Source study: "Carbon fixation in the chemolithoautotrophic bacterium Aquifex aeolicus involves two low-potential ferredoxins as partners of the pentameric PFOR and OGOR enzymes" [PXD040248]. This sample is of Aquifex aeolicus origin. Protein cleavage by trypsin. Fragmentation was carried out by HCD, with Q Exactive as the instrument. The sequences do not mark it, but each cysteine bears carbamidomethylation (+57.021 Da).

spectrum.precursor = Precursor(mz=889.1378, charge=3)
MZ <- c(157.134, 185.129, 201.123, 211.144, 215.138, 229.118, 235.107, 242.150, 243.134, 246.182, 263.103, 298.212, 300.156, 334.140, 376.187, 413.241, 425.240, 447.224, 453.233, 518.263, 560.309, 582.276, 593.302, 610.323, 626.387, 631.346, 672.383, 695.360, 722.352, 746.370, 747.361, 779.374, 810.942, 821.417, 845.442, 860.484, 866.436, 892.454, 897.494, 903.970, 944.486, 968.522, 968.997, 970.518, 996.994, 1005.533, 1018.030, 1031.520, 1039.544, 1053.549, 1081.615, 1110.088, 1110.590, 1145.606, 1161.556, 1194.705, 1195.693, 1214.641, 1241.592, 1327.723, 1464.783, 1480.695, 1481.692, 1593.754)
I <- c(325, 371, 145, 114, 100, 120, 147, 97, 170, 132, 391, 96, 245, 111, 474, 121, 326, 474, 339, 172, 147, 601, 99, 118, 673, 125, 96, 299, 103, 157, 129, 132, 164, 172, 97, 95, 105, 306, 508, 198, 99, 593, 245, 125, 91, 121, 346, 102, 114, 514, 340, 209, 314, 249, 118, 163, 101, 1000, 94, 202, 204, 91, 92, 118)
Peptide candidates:
1. FDIALAVEADGVHLPEQSFPPSVVK 99%
Mods: none | Calculated monoisotopic mass: 2664.3799 Da | Bonds covered: 13 of 24 | Protein's organism: Aquifex aeolicus | Observed mass: 2664.392 Da | Stretches of unproven order: F1-D2, V7-E8, A9-D10, G11-V12, P15-Q17, S18-F19, P20-V23, V24-K25
Peaks accounted for:
int IA-CO	157.134
int IA	185.129
int DI-CO	201.123
int LP	211.144
int DI	229.118
a2	235.107
y2	246.182
b2	263.103
int IAL	298.212
int DIA	300.156
b3	376.187
int DIAL	413.241
b4	447.224
b5	560.309
y6	626.387
b6	631.346
y15^2	810.942
y8	860.484
y17^2	903.970
y19^2	1018.030
y20^2	1053.549
y21^2	1110.088
y21^2 13C	1110.590
y22^2	1145.606
y11	1214.641
y12	1327.723
y13	1464.783